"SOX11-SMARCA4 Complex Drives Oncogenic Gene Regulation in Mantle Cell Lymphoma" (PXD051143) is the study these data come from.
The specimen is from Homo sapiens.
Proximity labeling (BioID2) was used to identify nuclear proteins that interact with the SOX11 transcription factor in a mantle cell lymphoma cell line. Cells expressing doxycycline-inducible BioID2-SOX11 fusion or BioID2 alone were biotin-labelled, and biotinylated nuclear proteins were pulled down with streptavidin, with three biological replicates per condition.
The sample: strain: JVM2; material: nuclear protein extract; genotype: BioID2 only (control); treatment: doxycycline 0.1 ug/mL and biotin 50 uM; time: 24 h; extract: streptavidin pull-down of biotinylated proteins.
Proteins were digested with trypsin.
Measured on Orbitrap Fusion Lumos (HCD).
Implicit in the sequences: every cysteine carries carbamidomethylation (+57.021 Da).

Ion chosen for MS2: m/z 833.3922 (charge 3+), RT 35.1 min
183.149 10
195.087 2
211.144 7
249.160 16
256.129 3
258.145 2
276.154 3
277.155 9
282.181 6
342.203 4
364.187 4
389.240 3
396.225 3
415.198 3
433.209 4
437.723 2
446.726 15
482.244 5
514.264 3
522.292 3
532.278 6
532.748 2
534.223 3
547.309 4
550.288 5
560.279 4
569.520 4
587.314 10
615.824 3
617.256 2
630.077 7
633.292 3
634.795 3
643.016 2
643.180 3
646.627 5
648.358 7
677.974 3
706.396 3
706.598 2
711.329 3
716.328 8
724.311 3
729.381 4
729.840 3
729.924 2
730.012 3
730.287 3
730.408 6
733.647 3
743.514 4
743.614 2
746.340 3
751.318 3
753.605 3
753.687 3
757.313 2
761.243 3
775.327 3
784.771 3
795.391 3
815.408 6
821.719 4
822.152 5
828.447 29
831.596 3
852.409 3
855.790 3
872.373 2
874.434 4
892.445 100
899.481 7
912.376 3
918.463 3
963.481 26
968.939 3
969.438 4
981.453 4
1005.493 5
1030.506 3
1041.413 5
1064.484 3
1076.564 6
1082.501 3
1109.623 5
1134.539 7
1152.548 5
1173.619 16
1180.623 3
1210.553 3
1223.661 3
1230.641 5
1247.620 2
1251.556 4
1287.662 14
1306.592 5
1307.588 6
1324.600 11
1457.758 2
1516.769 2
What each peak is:
y10	1134.539
y4	532.278
b10	1041.413
y21++	1152.548
y9	1005.493
b12	1251.556
y13++	729.381
y19++	1030.506
y8	918.463
y4-H2O	514.264
b9	912.376
b2	195.087
y11	1247.620
y13	1457.758
Peptide candidates:
* GHDEGSSLEEPLIESSEVADNRK [very likely, 90%]
Modifications: none; Elemental formula: C102H164N30O43; Monoisotopic mass: 2497.1569 Da; Precursor error: -0.8 ppm; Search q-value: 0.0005; From protein: Zinc finger protein Helios (IKZF2, Q9UKS7); Protein positions: 73-95; Protein's organism: Homo sapiens; Precursor neutral mass: 2497.155 Da
Probable co-eluting peptide: YLSSVSSQETQGGPLAPM[+15.9949]TGTIEK (3+, m/z 833.08): y2 276.154, b2 277.155, b3 364.187, y3 389.240, y5 547.309, b5 550.288, y6 648.358, y7 795.391, b8 852.409, y8 892.445, y9 963.481, b9 981.453, y10 1076.564, b10 1082.501, y11 1173.619, b11 1210.553, y12 1230.641, y13 1287.662, b13 1324.600, y15 1516.769